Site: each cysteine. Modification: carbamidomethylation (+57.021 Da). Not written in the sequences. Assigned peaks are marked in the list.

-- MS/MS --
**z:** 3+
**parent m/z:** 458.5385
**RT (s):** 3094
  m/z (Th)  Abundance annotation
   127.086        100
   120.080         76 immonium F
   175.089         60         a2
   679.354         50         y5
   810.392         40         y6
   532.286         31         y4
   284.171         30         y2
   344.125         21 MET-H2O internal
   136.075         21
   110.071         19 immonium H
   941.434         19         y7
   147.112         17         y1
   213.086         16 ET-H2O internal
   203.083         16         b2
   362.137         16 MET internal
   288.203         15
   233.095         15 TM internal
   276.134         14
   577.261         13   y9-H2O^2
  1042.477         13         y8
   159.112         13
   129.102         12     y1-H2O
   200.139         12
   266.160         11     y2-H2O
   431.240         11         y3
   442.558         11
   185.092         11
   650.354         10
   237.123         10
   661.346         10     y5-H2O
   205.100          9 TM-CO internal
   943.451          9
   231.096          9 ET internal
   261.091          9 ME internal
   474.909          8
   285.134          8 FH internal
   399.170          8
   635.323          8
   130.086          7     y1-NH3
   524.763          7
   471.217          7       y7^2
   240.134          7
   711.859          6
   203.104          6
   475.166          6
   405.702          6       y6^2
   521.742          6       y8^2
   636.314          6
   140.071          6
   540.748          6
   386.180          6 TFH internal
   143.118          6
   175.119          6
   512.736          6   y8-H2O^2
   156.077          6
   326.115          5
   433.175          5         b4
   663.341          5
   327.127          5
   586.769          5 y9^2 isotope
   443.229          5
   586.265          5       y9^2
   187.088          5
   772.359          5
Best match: AMETMMFTFHK
Certainty: 99%
Modified residues: none; Monoisotopic mass: 1372.5978 Da; Precursor mass error: -3.0 ppm; Bond coverage: 9 of 10; Order not fixed by the main ion series: A1-M2

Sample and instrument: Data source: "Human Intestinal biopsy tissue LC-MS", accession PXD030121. Origin (species): Homo sapiens. Sample conditions: material: colon biopsy tissue; clinical group: severe ulcerative colitis; treatment: none (no infliximab history). Digestion: trypsin. Fragmentation by HCD; spectra measured on Orbitrap Exploris 480.